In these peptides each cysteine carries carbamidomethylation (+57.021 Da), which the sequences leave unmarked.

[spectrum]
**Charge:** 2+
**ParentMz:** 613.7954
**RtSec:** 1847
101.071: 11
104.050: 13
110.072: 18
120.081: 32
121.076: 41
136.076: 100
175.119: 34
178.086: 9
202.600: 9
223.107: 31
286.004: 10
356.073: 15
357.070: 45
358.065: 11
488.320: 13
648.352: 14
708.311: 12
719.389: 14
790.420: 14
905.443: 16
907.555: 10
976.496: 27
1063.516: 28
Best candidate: YSADAACTVLR 99%
Modified residues: only the fixed ones | Calculated mass: 1225.5761 Da | Precursor error: +0.1 ppm | Matched intensity: 55% | Bond coverage: 8 of 10 | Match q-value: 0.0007 | Residues whose order the peaks leave open: T8-L10
Ion assignments: 136.08: immonium Y, 175.12: y1, 223.11: a2, 488.32: y4, 648.35: y5, 719.39: y6, 790.42: y7, 905.44: y8, 976.50: y9, 1063.52: y10

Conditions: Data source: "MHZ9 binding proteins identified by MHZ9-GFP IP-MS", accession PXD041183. Derived from Oryza sativa. The study identifies proteins that bind the rice protein MHZ9 by immunoprecipitation and mass spectrometry. Ethylene-treated etiolated seedlings expressing GFP-MHZ9 were to be compared with wild-type seedlings as negative control. Conditions of this sample: material: etiolated seedlings; treatment: ethylene; dose: 10 μL/L; time: 8 h ethylene, 2-day-old seedlings; extract: GFP-Trap immunoprecipitation. Enzyme used for proteolysis: trypsin. The instrument in this experiment was Q Exactive.